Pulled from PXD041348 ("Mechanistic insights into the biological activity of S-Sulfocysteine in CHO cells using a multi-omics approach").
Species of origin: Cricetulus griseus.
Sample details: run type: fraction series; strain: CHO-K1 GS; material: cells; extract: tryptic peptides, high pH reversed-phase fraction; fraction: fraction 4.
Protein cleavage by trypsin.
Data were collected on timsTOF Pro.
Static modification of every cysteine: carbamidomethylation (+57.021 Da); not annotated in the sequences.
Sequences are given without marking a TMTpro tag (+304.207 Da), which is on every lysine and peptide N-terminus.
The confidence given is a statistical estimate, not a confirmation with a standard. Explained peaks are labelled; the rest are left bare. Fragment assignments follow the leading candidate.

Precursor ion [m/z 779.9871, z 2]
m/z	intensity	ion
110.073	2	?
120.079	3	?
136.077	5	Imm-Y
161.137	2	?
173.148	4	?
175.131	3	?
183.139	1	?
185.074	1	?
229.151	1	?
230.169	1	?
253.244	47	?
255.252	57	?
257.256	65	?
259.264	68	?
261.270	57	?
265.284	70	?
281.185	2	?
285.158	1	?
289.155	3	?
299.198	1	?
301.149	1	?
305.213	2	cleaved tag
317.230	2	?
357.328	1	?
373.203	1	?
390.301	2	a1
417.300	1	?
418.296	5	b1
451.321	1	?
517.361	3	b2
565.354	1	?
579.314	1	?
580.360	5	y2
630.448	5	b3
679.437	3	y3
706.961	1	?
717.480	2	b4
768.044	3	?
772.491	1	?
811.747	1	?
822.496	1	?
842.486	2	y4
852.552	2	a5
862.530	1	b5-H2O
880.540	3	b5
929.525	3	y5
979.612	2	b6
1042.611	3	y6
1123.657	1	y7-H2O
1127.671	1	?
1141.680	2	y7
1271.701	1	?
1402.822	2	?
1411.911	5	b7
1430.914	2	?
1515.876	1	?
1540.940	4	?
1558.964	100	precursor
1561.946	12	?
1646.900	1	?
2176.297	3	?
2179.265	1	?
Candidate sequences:
#1 LVLSYVKE	90%
Modifications: only the fixed ones
Elemental formula: C61[13C]14H125N11[15N]4O19
Monoisotopic mass: 1557.9627 Da
Explained intensity: 26%
Observed mass: 1557.960 Da
Residues the ladder does not order: none